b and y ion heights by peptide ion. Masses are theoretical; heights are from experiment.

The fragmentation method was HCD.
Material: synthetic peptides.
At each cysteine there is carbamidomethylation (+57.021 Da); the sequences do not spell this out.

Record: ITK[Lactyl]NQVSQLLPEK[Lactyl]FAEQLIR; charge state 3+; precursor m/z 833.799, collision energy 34
1302.705(100) = y10;175.119(27) = y1;876.494(26) = y7;651.856(19) = y10(2+)
729.425(19) = y6;1076.610(19) = y8;971.516(16) = b8;657.357(13) = b5
288.203(12) = y2;756.425(9) = b6;329.182(8) = b5(2+);529.346(8) = y4
1205.652(8) = y9;215.139(7) = b2;1084.600(7) = b9;658.388(7) = y5
378.716(6) = b6(2+);401.287(5) = y3;1415.789(4) = y11;422.232(4) = b7(2+)
529.298(4) = b4;1197.684(3) = b10;708.398(3) = y11(2+)

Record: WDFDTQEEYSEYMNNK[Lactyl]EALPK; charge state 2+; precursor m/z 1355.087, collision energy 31
244.166(100) = y2;357.250(30) = y3;1495.710(24) = y12;1279.635(22) = y10
302.114(21) = b2;1116.572(20) = y9;793.315(17) = b6;564.209(17) = b4
428.287(16) = y4;557.329(14) = y5;985.531(13) = y8;147.113(11) = y1
871.488(11) = y7;665.257(8) = b5;1408.678(7) = y11;1051.400(7) = b8
757.445(4) = y6;1916.858(4) = y15;449.182(4) = b3;922.358(4) = b7
1076.926(3) = b16(2+);1658.773(3) = y13;1214.464(3) = b9;1073.486(2) = y17(2+)
894.411(2) = y14(2+);1787.816(2) = y14;1301.496(1) = b10;748.359(1) = y12(2+)

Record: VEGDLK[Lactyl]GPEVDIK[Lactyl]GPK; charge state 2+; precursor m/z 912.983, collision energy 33
1111.599(100) = y10;1054.578(37) = y9;1311.715(28) = y11;501.303(17) = y4
614.387(13) = y5;229.118(13) = b2;401.167(11) = b4;301.187(11) = y3
729.414(11) = y6;828.483(7) = y7;286.140(7) = b3;147.113(6) = y1
1324.663(6) = b12;656.361(5) = y11(2+);1424.800(4) = y12;514.251(4) = b5
868.441(4) = b8;244.166(3) = y2;1596.848(3) = y14;957.525(3) = y8
527.793(3) = y9(2+);714.367(2) = b6

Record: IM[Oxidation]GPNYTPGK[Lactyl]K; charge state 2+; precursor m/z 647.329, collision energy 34
501.303(100) = y4;1033.531(66) = y9;602.351(22) = y5;261.127(22) = b2
976.510(16) = y8;765.414(12) = y6;147.113(10) = y1;488.759(10) = y8(2+)
347.229(7) = y2;879.457(7) = y7;404.250(7) = y3;318.148(6) = b3
1180.567(4) = y10;590.787(4) = y10(2+);517.269(2) = y9(2+);793.355(2) = b7

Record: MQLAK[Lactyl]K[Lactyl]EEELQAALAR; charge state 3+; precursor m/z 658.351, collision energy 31
629.373(100) = y6;175.119(93) = y1;501.314(92) = y5;373.190(44) = b3
260.106(44) = b2;644.344(41) = b5;430.277(36) = y4;742.457(35) = y7
871.500(35) = y8;844.460(31) = b6;246.156(24) = y2;359.240(17) = y3
1129.585(16) = y10;444.228(16) = b4;1231.588(16) = b9;1000.542(14) = y9
487.255(13) = b7(2+);371.732(10) = y7(2+);973.502(9) = b7;665.354(9) = y11(2+)
772.387(5) = b12(2+);1102.545(2) = b8;1329.701(1) = y11

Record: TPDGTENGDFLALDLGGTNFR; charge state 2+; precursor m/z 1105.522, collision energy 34
764.405(100) = y7;1063.553(81) = y10;879.432(57) = y8;651.321(48) = y6
1323.706(46) = y12;992.516(44) = y9;1176.637(38) = y11;1495.754(32) = y14
1609.797(28) = y15;175.119(18) = y1;1438.733(15) = y13;314.135(14) = b3
371.156(14) = b4;1738.839(13) = y16;199.108(12) = b2;594.299(12) = y5
887.338(9) = b9;472.204(8) = b5;601.246(8) = b6;715.289(7) = b7
322.187(6) = y2;1054.998(5) = y20(2+);537.278(5) = y4;436.230(5) = y3
1896.909(4) = y18;1839.887(4) = y17;1034.406(3) = b10;772.311(3) = b8
1147.490(2) = b11

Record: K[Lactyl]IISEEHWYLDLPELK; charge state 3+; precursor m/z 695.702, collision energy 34
486.292(100) = y4;147.113(69) = y1;260.197(69) = y2;314.207(66) = b2
599.376(46) = y5;886.449(44) = y14(2+);990.551(38) = y8;1176.630(35) = y9
427.292(24) = b3;827.487(23) = y7;909.468(20) = b7;829.907(20) = y13(2+)
714.403(18) = y6;743.864(13) = b11(2+);942.991(13) = y15(2+);657.348(12) = y10(2+)

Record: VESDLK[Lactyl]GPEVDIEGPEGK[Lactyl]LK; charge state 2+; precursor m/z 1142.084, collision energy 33
1539.790(100) = y14;800.451(62) = y7;1482.769(39) = y13;229.118(34) = b2
929.494(28) = y8;1157.605(23) = y10;1256.673(18) = y11;743.430(18) = y6
1042.578(17) = y9;431.177(16) = b4;517.334(15) = y4;544.261(13) = b5
316.150(13) = b3;147.113(9) = y1

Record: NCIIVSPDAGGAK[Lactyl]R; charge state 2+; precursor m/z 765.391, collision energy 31
930.464(100) = y9;175.119(94) = y1;1029.532(82) = y10;1142.616(66) = y11
843.432(59) = y8;631.352(46) = y6;1255.700(16) = y12;970.466(2) = b9
446.272(2) = y3;628.354(2) = y12(2+);560.315(2) = y5;465.736(1) = y9(2+)
1027.488(1) = b10;422.220(1) = y8(2+);1084.509(1) = b11

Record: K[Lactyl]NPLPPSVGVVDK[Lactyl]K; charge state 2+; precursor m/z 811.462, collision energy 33
1097.620(100) = y10;315.166(47) = b2;549.314(36) = y10(2+);412.219(19) = b3
1307.757(16) = y12;1000.567(13) = y9;347.229(9) = y2;525.303(8) = b4
717.414(8) = y6;147.113(8) = y1;903.515(7) = y8;1210.704(5) = y11
561.324(4) = y4;462.256(3) = y3;500.787(2) = y9(2+);816.483(2) = y7
962.531(1) = b9;660.393(1) = y5;1421.800(1) = y13

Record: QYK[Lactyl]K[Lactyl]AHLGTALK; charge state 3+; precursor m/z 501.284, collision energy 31
147.113(100) = y1;505.803(92) = y9(2+);605.861(71) = y10(2+);370.227(38) = y7(2+)
602.387(37) = y6;405.745(35) = y8(2+);489.303(33) = y5;260.197(19) = y2
739.446(16) = y7;687.393(14) = y11(2+);810.483(12) = y8;492.245(11) = b3
292.129(10) = b2;331.234(9) = y3;678.370(6) = b11(2+);1010.599(5) = y9
432.282(5) = y4;450.732(2) = b6(2+);301.697(1) = y6(2+);621.828(1) = b10(2+)
507.274(1) = b7(2+);346.684(1) = b4(2+);1210.715(1) = y10;763.398(1) = b5
1070.563(1) = b8;535.785(1) = b8(2+);216.644(1) = y4(2+);1171.611(1) = b9

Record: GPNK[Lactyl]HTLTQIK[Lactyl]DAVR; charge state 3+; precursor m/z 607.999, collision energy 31
660.367(100) = y5;460.251(69) = y4;773.452(64) = y6;345.224(36) = y3
175.119(29) = y1;901.510(23) = y7;525.272(22) = b9(2+);461.243(22) = b8(2+)
1002.558(18) = y8;330.687(15) = y5(2+);820.431(13) = b7;707.347(11) = b6
387.229(11) = y6(2+);1049.537(11) = b9;834.457(9) = y13(2+);606.299(9) = b5
354.177(9) = b6(2+);155.081(9) = b2;921.479(8) = b8;1162.621(8) = b10
410.719(8) = b7(2+);274.187(7) = y2;581.814(5) = b10(2+);677.378(4) = y11(2+)
777.436(3) = y12(2+);469.241(3) = b4;451.259(3) = y7(2+);303.653(3) = b5(2+)
269.124(3) = b3;501.783(3) = y8(2+);1115.642(2) = y9;739.386(2) = b12(2+)
1353.749(2) = y11;774.904(1) = b13(2+);1216.690(1) = y10;558.325(1) = y9(2+)
681.872(1) = b11(2+)

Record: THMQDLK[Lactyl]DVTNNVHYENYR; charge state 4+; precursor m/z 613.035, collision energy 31
613.240(100) = b5;762.347(64) = y12(2+);881.390(57) = y6;744.331(56) = y5
655.300(55) = y10(2+);726.324(54) = b6;239.114(44) = b2;704.834(26) = y11(2+)
370.154(25) = b3;604.776(23) = y9(2+);581.268(19) = y4;498.213(17) = b4
862.405(16) = y13(2+);980.458(14) = y7;441.199(13) = y6(2+);1041.467(11) = b8
175.119(11) = y1;452.225(11) = y3;1094.501(9) = y8;547.754(9) = y8(2+)
575.273(7) = y13(3+);463.724(5) = b7(2+);1309.592(5) = y10;1208.544(5) = y9
926.440(5) = b7;338.182(5) = y2;307.124(5) = b5(2+);490.733(5) = y7(2+)
521.237(4) = b8(2+);470.225(2) = y11(3+);853.402(2) = b14(2+);569.270(2) = b14(3+)
437.202(2) = y10(3+);363.666(1) = b6(2+);621.295(1) = b10(2+);612.967(1) = y14(3+)
1140.535(1) = b9;249.610(1) = b4(2+);976.461(1) = y15(2+);735.338(1) = b12(2+)
918.947(1) = y14(2+);1408.660(1) = y11;783.362(1) = y18(3+);570.771(1) = b9(2+)
372.669(1) = y5(2+);678.317(1) = b11(2+);508.567(1) = y12(3+);1040.490(1) = y16(2+)
1241.583(1) = b10